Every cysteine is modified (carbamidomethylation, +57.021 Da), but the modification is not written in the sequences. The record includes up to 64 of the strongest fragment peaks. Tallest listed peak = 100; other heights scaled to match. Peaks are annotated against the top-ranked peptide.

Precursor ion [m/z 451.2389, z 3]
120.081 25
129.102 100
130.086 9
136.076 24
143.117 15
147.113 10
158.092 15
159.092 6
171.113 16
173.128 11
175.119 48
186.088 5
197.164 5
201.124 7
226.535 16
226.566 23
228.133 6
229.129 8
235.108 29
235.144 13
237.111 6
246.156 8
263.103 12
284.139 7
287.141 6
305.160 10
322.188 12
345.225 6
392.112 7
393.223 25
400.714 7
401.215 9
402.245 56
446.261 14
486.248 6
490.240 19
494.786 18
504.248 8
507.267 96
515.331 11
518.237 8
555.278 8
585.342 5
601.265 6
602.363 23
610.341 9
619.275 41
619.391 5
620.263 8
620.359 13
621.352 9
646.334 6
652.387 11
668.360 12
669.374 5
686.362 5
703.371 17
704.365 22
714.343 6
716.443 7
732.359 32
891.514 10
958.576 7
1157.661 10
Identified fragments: y1 +R (175.119) | y2 +F (322.188) | y3 +A (393.223) | y4 +N (507.267) | b4 (504.248) | b5 +D (619.275) | b6 +I (732.359) | y1-NH3 (158.092) | y2-NH3 (305.160) | y4-NH3 (490.240) | b5-CH4SO (555.278) | b5-H2O (601.265) | b6-CH4SO (668.360) | b6-H2O (714.343) | a6 (704.365) | internal M(+15.99)ED (392.112) | imm F (120.081)
Proposed peptide: KVM(+15.99)EDILNAFR - 99%
Chemical formula: C59H98N16O18S
Calculated monoisotopic mass: 1350.6966 Da
Intensity explained: 39%
Likely also present: VYKELLSLGVAR [z=3] - y2 (246.156) | y3 (345.225) | y4 (402.245) | y5 (515.331) | y6 (602.363)

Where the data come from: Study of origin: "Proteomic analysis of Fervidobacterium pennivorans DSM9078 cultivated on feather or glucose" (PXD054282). The material is from Fervidobacterium pennivorans DSM 9078. Sample details: strain: DSM 9078; genome: CP003260. Peptides were generated by digestion with trypsin. Instrument used: Orbitrap Exploris 480.